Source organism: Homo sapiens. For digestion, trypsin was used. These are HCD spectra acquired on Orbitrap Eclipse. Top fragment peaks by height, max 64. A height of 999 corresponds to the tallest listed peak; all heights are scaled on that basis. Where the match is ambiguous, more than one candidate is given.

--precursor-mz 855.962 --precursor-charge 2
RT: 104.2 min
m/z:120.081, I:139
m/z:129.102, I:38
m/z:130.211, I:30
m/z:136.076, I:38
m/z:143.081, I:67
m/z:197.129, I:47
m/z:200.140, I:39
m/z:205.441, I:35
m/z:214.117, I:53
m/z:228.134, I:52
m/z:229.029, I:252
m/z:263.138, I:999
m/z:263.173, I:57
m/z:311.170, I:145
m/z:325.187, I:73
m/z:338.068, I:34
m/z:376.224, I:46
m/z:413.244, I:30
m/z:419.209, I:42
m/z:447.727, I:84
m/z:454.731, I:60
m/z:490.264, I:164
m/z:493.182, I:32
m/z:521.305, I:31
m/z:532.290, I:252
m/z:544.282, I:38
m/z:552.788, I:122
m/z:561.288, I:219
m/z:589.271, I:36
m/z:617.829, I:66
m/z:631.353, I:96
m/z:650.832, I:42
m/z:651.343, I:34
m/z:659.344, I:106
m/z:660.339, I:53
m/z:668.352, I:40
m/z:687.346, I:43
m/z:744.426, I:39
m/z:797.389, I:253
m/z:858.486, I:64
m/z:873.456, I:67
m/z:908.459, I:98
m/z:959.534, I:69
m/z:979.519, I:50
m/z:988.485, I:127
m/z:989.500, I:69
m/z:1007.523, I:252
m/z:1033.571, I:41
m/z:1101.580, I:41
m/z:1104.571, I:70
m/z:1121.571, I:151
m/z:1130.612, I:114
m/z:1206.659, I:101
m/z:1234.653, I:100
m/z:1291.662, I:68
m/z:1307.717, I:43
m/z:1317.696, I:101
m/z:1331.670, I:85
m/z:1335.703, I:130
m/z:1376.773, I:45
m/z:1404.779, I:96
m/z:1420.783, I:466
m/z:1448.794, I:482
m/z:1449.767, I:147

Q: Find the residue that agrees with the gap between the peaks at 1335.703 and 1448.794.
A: Subtraction gives 113.091, which matches the residue mass of leucine or isoleucine (L/I) (113.084).

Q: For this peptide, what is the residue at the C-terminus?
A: Phenylalanine, written F.

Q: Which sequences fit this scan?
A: {"AAAPDRTNPLNITLPF": "99%"}

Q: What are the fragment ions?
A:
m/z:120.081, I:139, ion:imm(F)
m/z:129.102, I:38, ion:unassigned
m/z:130.211, I:30, ion:unassigned
m/z:136.076, I:38, ion:unassigned
m/z:143.081, I:67, ion:b2
m/z:197.129, I:47, ion:unassigned
m/z:200.140, I:39, ion:LN-CO internal
m/z:205.441, I:35, ion:unassigned
m/z:214.117, I:53, ion:b3
m/z:228.134, I:52, ion:LN internal
m/z:229.029, I:252, ion:unassigned
m/z:263.138, I:999, ion:y2
m/z:263.173, I:57, ion:unassigned
m/z:311.170, I:145, ion:b4
m/z:325.187, I:73, ion:NPL internal
m/z:338.068, I:34, ion:unassigned
m/z:376.224, I:46, ion:y3
m/z:413.244, I:30, ion:unassigned
m/z:419.209, I:42, ion:unassigned
m/z:447.727, I:84, ion:b9++
m/z:454.731, I:60, ion:unassigned
m/z:490.264, I:164, ion:unassigned
m/z:493.182, I:32, ion:unassigned
m/z:521.305, I:31, ion:unassigned
m/z:532.290, I:252, ion:unassigned
m/z:544.282, I:38, ion:unassigned
m/z:552.788, I:122, ion:unassigned
m/z:561.288, I:219, ion:b11++
m/z:589.271, I:36, ion:unassigned
m/z:617.829, I:66, ion:b12++
m/z:631.353, I:96, ion:unassigned
m/z:650.832, I:42, ion:unassigned
m/z:651.343, I:34, ion:unassigned
m/z:659.344, I:106, ion:b13-H2O++
m/z:660.339, I:53, ion:unassigned
m/z:668.352, I:40, ion:b13++
m/z:687.346, I:43, ion:unassigned
m/z:744.426, I:39, ion:unassigned
m/z:797.389, I:253, ion:b8
m/z:858.486, I:64, ion:unassigned
m/z:873.456, I:67, ion:unassigned
m/z:908.459, I:98, ion:unassigned
m/z:959.534, I:69, ion:unassigned
m/z:979.519, I:50, ion:unassigned
m/z:988.485, I:127, ion:unassigned
m/z:989.500, I:69, ion:unassigned
m/z:1007.523, I:252, ion:b10
m/z:1033.571, I:41, ion:unassigned
m/z:1101.580, I:41, ion:unassigned
m/z:1104.571, I:70, ion:unassigned
m/z:1121.571, I:151, ion:b11
m/z:1130.612, I:114, ion:unassigned
m/z:1206.659, I:101, ion:a12
m/z:1234.653, I:100, ion:b12
m/z:1291.662, I:68, ion:unassigned
m/z:1307.717, I:43, ion:unassigned
m/z:1317.696, I:101, ion:b13-H2O
m/z:1331.670, I:85, ion:unassigned
m/z:1335.703, I:130, ion:b13
m/z:1376.773, I:45, ion:unassigned
m/z:1404.779, I:96, ion:unassigned
m/z:1420.783, I:466, ion:a14
m/z:1448.794, I:482, ion:b14
m/z:1449.767, I:147, ion:unassigned

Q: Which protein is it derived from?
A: Heat shock 70 kDa protein 12A (HSPA12A, O43301), residues 392 to 407.

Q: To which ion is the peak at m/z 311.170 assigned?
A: m/z 311.170 is due to b4, that is, the first 4 residues (AAAP), charge 1+.

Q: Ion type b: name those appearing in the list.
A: b2, b3, b4, b8, b9, b10, b11, b12, b13 and b14.

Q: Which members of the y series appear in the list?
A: y2 and y3.